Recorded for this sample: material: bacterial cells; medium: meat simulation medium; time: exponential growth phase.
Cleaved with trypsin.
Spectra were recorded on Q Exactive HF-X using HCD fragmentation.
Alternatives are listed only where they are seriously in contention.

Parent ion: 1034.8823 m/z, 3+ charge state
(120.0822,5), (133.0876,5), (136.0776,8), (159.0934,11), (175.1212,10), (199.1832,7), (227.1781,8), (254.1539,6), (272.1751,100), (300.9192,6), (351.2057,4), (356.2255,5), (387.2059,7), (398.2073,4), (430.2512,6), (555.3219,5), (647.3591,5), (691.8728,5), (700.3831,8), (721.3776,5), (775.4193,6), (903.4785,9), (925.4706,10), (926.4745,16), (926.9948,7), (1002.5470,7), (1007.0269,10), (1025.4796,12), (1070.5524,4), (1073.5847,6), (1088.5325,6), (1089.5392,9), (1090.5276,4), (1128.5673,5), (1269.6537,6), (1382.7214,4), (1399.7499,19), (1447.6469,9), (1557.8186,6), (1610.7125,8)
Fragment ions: y1 (175.12); y2 (272.18); y3 (387.21); y5 (647.36); y6 (775.42); y7 (903.48); y8 (1002.55); y9 (1073.58); y12 (1399.75); y12^2 (700.38); y14 (1557.82); b2 (227.18); b3 (356.23); b5 (555.32); b11 (1070.55); b13 (1269.65); y12-17^2 (691.87); a2 (199.18); int. PTQA (398.21); F immonium (120.08); Y immonium (136.08)
Likeliest peptide: LIEAQGTGQTAAQLYGTPTQAVQQFLDPR - very high, 99%
Mass error: +15.1 ppm | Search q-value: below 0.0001 | From protein: DUF1129 domain-containing protein (KII88_02665, A0AB35FY07) | Residues: 45-73 | Precursor neutral mass: 3101.625 Da | Order not fixed by the main ion series: A4-Q5, G6-A11, A12-Q13, L14-Y15, G16-T17, P18-Q20, F25-L26